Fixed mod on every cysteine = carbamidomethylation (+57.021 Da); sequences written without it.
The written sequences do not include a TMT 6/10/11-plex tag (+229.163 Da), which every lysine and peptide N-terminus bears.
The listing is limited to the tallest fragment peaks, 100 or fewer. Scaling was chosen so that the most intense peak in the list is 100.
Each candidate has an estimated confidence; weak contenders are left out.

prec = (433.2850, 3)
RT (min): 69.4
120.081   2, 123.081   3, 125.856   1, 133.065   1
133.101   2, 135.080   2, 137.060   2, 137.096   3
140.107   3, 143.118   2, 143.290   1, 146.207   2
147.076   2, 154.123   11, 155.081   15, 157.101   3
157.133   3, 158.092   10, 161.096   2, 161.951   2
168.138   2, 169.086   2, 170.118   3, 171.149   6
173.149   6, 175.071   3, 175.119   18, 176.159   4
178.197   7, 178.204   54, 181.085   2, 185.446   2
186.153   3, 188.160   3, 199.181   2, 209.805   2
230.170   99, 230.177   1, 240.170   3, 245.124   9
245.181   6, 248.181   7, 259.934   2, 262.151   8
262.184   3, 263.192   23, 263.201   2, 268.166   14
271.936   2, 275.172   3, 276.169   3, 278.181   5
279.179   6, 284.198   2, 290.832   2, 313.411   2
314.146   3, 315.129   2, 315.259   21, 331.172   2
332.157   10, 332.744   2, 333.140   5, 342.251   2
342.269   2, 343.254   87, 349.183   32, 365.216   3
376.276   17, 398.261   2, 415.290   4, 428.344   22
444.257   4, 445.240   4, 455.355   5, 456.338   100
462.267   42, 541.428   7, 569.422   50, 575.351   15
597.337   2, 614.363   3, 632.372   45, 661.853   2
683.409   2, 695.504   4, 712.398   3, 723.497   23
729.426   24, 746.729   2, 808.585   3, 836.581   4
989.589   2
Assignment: LILPGLISSR, firm
Mods: only the fixed ones; Chemical formula: C57[13C]4H109N14[15N]O15; Bonds covered: 9 of 9; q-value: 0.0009; Precursor neutral mass: 1296.833 Da
What each peak is: 147.076 [int(SS-CO)], 155.081 [int(PG)], 158.092 [y1-NH3], 175.071 [int(SS)], 175.119 [y1], 230.170 [cleaved tag], 245.124 [y2-NH3], 262.151 [y2], 268.166 [int(LPG)], 284.198 [int(GLI)], 315.259 [a1], 331.172 [y3-H2O], 332.157 [y3-NH3], 343.254 [b1], 349.183 [y3], 365.216 [y7++], 428.344 [a2], 444.257 [y4-H2O], 445.240 [y4-NH3], 456.338 [b2], 462.267 [y4], 541.428 [a3], 569.422 [b3], 575.351 [y5], 614.363 [y6-H2O], 632.372 [y6], 695.504 [a5], 712.398 [y7-NH3], 723.497 [b5], 729.426 [y7], 808.585 [a6], 836.581 [b6]

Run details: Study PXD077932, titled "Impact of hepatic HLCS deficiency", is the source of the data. Species: Mus musculus. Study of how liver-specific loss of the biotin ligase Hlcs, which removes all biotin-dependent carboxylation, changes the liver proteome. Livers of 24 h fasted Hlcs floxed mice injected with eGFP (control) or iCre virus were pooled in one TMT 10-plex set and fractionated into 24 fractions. The sample: run type: fraction series; material: liver; genotype: Hlcs floxed; time: 24 h fasted; tmt mix: eGFP-injected control and iCre-injected Hlcs liver knockout; fraction: 24. The protease here was trypsin. Acquisition details: instrument Orbitrap Fusion Lumos, fragmentation HCD.